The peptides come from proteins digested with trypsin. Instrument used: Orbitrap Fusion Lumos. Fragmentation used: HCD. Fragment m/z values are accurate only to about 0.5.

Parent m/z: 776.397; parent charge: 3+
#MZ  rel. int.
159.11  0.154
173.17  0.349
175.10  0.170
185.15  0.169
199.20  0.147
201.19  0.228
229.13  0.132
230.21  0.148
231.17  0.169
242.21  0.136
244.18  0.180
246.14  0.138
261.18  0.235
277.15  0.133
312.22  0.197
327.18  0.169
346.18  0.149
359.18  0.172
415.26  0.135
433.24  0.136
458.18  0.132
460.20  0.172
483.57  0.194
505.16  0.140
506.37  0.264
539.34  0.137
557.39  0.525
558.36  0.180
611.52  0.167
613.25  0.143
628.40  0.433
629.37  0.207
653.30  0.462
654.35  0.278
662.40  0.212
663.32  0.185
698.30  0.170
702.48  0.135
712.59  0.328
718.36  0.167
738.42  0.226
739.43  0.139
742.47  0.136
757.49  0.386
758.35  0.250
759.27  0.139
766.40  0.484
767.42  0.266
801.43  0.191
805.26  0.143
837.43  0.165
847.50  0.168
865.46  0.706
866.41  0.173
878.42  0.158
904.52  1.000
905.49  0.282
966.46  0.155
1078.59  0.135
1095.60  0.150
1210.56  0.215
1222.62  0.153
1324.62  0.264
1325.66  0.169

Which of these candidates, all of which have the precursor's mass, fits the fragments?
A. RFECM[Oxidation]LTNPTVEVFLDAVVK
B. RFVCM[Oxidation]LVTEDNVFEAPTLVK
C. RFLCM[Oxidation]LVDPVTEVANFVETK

B fits best. Ion types: b and y; matched: 6 for A, 21 for B and 2 for C.

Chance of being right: 0.99
Fragment matches:
246.14	y2+
359.18	y3+
460.20	y4+
557.39	y5+
628.40	y6+
757.49	y7+
904.52	y8+
506.37	b4+
653.30	b5+
327.18	b5++
766.40	b6+
865.46	b7+
433.24	b7++
966.46	b8+
1095.60	b9+
1210.56	b10+
1324.62	b11+
712.59	b12++
229.13	y2-NH3+
539.34	y5-H2O+
847.50	b7-H2O+
738.42	a6+
837.43	a7+
558.36	y5+ 13C
629.37	y6+ 13C
767.42	b6+ 13C
866.41	b7+ 13C
905.49	y8+ 13C
1325.66	b11+ 13C